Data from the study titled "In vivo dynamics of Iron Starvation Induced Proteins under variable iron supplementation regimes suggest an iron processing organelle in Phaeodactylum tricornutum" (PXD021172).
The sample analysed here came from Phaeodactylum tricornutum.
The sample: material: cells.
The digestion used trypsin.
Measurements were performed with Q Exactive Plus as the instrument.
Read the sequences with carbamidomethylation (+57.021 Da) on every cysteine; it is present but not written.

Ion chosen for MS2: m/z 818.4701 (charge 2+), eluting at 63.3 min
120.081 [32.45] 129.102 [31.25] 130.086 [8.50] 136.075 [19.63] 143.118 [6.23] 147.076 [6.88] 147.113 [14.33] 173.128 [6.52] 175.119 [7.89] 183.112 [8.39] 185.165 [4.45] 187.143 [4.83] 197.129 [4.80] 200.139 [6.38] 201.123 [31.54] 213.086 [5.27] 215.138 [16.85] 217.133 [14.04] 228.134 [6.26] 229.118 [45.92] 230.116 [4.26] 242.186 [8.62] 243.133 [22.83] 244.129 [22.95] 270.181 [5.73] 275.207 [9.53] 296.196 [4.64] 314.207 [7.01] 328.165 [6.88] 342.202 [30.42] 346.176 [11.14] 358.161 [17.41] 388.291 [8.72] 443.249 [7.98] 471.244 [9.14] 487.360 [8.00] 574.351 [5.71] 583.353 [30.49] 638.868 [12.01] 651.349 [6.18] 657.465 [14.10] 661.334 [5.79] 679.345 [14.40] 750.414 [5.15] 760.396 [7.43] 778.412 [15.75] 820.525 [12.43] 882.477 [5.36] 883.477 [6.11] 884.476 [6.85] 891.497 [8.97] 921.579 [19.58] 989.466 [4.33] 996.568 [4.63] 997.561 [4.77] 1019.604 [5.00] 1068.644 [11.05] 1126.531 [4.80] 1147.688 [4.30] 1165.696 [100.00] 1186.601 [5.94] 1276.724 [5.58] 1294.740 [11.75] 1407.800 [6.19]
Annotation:
mz,ion
120.081,immonium F
129.102,y1-H2O+
130.086,y1-NH3+
136.075,immonium Y
147.113,y1+
201.123,a2+
215.138,int. IE-CO
229.118,b2+
242.186,int. LK
243.133,int. IE
270.181,int. GLV
275.207,y2+
314.207,a3+
328.165,int. PFT-H2O
342.202,b3+
346.176,int. PFT
358.161,int. DIE
388.291,y3+
443.249,a4+
471.244,b4+
487.360,y4+
574.351,y10-H2O++
583.353,y10++
638.868,y11-H2O++
657.465,y6+
679.345,int. PFTYGL
820.525,y7+
921.579,y8+
1068.644,y9+
1147.688,y10-H2O+
1165.696,y10+
1276.724,y11-H2O+
1294.740,y11+
Suggested sequence: LDIEPFTYGLVLKK (99%)
Modifications: none | Explained intensity: 73% | Organism: Phaeodactylum tricornutum | Measured neutral mass: 1634.926 Da | Stretches of unproven order: L1-D2, G9-L10